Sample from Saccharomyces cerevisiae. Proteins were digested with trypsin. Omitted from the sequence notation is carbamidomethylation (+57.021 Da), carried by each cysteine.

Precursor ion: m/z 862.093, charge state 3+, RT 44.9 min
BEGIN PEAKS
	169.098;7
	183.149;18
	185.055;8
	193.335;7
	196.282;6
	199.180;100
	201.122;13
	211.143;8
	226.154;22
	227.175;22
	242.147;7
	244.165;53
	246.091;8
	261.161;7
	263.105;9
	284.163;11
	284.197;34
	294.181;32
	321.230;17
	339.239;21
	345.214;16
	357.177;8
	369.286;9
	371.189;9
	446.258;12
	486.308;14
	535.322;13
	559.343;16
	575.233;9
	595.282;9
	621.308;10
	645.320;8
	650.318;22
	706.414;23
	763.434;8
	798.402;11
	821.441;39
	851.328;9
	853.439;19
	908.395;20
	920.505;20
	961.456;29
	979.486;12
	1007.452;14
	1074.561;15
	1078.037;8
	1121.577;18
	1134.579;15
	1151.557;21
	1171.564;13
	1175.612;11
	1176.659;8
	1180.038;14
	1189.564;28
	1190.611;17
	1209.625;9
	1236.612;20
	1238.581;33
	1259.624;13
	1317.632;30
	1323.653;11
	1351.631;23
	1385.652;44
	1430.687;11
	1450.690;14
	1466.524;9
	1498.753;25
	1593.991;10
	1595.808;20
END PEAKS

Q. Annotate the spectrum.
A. y2+ 244.165, y3+ 345.214, y4+ 446.258, y5+ 559.343, y6+ 706.414, y7+ 821.441, y8+ 920.505, y10+ 1121.577, y11+ 1236.612, y12+ 1351.631, y13+ 1450.690, b2+ 227.175, b3+ 284.197, b10+ 1134.579, a2+ 199.180

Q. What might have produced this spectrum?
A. IIGLSEDKDYVDDSNVDFLTTPK
Posterior probability: 0.99
Apparently also in the isolation window: KPIFSGDSEIDQIFK (2+, m/z 862.44): b2+ 226.154, y2+ 294.181, b3+ 339.239, b4+ 486.308, y4+ 535.322, y6+ 763.434, b9+ 961.456, y10+ 1151.557, b11+ 1189.564, y11+ 1238.581, b12+ 1317.632, y12+ 1385.652